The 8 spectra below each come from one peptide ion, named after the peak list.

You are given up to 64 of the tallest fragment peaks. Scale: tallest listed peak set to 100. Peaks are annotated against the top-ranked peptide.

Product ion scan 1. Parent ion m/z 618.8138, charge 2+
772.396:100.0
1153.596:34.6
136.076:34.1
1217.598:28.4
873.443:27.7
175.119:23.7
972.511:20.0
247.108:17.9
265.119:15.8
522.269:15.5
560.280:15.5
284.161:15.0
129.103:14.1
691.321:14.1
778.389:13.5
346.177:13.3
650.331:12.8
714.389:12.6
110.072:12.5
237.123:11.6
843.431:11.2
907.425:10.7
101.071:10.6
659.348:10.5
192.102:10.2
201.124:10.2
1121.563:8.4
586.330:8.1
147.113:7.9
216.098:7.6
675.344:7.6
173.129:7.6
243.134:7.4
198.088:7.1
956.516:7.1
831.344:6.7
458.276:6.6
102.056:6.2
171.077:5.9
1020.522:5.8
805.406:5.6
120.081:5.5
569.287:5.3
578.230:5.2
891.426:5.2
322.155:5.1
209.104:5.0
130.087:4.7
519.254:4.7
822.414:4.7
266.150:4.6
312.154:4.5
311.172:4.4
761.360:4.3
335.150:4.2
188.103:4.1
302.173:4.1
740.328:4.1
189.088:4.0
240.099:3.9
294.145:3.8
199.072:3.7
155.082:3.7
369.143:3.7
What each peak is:
y1 175.119
y4 519.254
y6 675.344
y7 772.396
y8 873.443
y9 972.511
b2 265.119
b2-H2O 247.108
b3-H2O 346.177
a2 237.123
int TVT-H2O 284.161
int TVT 302.173
imm(E) 102.056
imm(Y) 136.076
Best hit: YTVTPGVNTER 99%

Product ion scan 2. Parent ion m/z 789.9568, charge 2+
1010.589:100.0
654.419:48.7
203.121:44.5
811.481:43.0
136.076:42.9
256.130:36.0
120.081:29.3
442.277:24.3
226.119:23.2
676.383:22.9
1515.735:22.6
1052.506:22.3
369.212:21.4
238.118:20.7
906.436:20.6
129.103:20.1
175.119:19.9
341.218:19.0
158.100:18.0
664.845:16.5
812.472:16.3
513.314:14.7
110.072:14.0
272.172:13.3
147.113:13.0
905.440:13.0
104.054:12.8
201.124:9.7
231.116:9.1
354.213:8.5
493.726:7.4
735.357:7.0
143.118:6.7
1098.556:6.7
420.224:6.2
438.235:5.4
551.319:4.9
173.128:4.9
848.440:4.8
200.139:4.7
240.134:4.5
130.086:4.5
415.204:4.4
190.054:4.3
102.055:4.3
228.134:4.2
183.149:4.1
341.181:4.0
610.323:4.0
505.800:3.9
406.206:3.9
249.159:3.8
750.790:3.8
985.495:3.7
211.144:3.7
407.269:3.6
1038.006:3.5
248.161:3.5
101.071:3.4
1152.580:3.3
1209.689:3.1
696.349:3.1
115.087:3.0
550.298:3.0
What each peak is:
y1 147.113
y2 248.161
y6 654.419
y10 1010.589
y10²⁺ 505.800
b2 201.124
y1-H2O 129.103
y1-NH3 130.086
b5-H2O 438.235
b6-H2O 551.319
a2 173.128
int PSA-H2O 238.118
int PSA 256.130
int LPSA 369.212
int PPLV 407.269
Best hit: SLPSALPTGTPPLVTK 90%

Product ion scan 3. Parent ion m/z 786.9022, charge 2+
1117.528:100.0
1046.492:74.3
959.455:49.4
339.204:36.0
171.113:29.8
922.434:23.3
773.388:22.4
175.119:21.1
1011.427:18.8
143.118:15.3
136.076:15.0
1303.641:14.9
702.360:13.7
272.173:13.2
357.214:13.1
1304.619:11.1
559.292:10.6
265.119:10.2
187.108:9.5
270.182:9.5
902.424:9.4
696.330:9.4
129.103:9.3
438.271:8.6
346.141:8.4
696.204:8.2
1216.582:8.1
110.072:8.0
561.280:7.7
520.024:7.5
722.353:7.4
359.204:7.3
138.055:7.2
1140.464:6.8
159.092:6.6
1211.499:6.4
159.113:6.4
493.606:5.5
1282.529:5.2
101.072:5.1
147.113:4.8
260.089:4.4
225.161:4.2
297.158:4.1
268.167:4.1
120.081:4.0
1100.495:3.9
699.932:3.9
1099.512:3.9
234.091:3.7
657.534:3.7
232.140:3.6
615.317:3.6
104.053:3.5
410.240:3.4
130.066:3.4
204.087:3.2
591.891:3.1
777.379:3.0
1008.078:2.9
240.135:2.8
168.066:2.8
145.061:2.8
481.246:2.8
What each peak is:
y1 175.119
y2 272.173
y3 359.204
y5 615.317
y6 702.360
y7 773.388
y8 902.424
y9 959.455
y10 1046.492
y11 1117.528
y12 1216.582
y13 1303.641
b2 171.113
b3 270.182
b4 357.214
y11-H2O 1099.512
y11-NH3 1100.495
b4-H2O 339.204
b5-H2O 438.271
a2 143.118
int SG 145.061
int VS-CO 159.113
int VS 187.108
imm(Q) 101.072
Best hit: GIVSVASGEASQQSPR 99%

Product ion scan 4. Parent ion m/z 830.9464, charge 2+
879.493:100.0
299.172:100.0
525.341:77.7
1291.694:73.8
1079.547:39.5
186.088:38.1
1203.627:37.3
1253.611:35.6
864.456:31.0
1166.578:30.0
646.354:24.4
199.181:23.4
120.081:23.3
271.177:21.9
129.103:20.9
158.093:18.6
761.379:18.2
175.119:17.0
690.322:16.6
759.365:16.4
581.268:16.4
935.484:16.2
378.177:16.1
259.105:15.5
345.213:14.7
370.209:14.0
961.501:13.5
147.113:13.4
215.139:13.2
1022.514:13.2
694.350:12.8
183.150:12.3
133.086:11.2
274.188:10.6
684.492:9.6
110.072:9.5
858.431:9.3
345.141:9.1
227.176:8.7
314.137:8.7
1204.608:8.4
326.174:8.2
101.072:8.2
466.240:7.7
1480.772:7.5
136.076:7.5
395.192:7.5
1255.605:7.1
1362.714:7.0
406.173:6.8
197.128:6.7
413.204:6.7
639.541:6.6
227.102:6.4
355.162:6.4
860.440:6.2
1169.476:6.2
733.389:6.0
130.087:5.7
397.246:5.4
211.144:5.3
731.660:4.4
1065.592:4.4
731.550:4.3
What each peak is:
y1 147.113
y5 525.341
y8 879.493
y10 1065.592
y12 1291.694
y12²⁺ 646.354
b2 186.088
b3 299.172
b4 370.209
y1-H2O 129.103
y1-NH3 130.087
a2 158.093
a3 271.177
int PL-CO 183.150
int VP 197.128
int PL 211.144
int PE 227.102
int PES 314.137
int PQE 355.162
int PESV 413.204
imm(Q) 101.072
Best hit: NALAPESVPQEPPLAK 90%

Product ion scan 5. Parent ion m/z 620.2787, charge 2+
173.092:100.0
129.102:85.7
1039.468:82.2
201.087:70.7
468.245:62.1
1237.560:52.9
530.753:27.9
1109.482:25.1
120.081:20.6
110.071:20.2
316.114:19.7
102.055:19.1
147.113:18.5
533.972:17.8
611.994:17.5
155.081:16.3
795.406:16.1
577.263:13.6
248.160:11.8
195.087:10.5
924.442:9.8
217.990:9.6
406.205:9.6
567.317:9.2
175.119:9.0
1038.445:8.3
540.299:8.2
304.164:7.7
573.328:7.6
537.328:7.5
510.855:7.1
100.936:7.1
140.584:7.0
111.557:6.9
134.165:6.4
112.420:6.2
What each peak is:
y1 147.113
y2 248.160
y4 468.245
y5 567.317
y7 795.406
y8 924.442
y9 1039.468
b2 201.087
b3 316.114
y1-H2O 129.102
a2 173.092
imm(E) 102.055
Best hit: AEDENNVGYTK 99%

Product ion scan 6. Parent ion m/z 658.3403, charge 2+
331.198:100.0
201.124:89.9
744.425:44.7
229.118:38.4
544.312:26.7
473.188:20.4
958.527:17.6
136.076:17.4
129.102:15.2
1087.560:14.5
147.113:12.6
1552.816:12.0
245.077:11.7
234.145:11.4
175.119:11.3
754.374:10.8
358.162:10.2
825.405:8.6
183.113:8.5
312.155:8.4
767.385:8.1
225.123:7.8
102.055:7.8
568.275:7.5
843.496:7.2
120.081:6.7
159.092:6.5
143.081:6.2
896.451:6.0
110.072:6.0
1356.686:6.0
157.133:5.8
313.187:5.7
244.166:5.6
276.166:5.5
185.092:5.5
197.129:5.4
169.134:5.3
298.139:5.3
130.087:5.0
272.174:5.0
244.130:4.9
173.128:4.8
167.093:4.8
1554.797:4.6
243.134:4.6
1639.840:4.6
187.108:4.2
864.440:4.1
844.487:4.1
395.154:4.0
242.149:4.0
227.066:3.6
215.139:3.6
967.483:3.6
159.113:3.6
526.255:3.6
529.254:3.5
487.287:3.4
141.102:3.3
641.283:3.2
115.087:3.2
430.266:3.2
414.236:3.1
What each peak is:
y1 147.113
y2 234.145
y3 331.198
y4 430.266
y5 487.287
y6 544.312
y8 744.425
y9 843.496
y10 958.527
y11 1087.560
b2 229.118
b3 358.162
b4 473.188
y1-H2O 129.102
y1-NH3 130.087
y3-H2O 313.187
b6-H2O 641.283
a2 201.124
int VS-CO 159.113
int VP-CO 169.134
int PS 185.092
int VS 187.108
int VP 197.129
int LE-CO 215.139
int LE-H2O 225.123
int ED-H2O 227.066
int LE 243.134
int ED 245.077
imm(E) 102.055
Best hit: DLEDVSIGGVPSK 99%

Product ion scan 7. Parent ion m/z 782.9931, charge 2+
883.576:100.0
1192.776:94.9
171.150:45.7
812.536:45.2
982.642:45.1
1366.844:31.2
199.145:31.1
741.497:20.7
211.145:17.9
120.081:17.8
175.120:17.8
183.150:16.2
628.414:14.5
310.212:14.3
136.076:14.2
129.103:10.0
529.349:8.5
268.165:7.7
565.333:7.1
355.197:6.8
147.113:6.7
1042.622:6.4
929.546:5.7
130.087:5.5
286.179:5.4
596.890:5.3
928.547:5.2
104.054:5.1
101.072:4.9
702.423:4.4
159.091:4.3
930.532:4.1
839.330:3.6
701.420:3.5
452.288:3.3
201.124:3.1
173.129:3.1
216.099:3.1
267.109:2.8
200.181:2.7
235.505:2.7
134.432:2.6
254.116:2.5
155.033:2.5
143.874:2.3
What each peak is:
y1 175.120
y5 529.349
y6 628.414
y7 741.497
y8 812.536
y9 883.576
y10 982.642
y12 1192.776
y12²⁺ 596.890
y14 1366.844
b2 199.145
b3 286.179
b3-H2O 268.165
b4-H2O 355.197
b6-H2O 565.333
a2 171.150
int PL-CO 183.150
int PL 211.145
int PLV 310.212
int PLVAA 452.288
Best hit: VVSSPLVAALVALAVR 99%

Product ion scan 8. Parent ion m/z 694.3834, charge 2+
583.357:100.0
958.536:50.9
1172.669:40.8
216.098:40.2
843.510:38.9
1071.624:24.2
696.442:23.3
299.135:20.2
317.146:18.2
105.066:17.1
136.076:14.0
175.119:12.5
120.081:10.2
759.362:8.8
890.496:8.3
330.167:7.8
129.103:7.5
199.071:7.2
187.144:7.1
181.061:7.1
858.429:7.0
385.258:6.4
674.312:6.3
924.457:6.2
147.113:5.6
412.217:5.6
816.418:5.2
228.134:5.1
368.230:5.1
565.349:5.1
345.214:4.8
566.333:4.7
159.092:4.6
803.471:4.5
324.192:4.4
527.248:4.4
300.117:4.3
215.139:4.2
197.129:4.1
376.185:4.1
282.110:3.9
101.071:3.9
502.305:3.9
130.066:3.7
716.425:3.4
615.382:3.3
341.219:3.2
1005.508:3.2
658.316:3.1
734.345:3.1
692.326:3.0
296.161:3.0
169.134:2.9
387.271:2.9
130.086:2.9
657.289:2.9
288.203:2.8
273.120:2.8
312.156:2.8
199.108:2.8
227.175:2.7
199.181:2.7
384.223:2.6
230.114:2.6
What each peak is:
y1 175.119
y2 288.203
y3 385.258
y5 583.357
y6 696.442
y7 843.510
y8 958.536
y9 1071.624
y10 1172.669
b2 216.098
b3 317.146
b6 692.326
y3-NH3 368.230
y5-H2O 565.349
y5-NH3 566.333
b2-NH3 199.071
b3-H2O 299.135
b3-NH3 300.117
b4-H2O 412.217
b5-H2O 527.248
b6-H2O 674.312
int TL-CO 187.144
int TL-H2O 197.129
int PT 199.108
int TL 215.139
int QT 230.114
int PTP 296.161
int TLD-H2O 312.156
int TLD 330.167
int LDF 376.185
imm(Q) 101.071
imm(F) 120.081
Best hit: SQTLDFIPTPLR 99%

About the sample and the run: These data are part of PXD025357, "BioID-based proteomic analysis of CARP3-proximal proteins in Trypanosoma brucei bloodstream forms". The sample comes from Trypanosoma brucei. Digested with trypsin. Instrument | Q Exactive. The software merged each recognised isotope cluster into one peak at charge 1.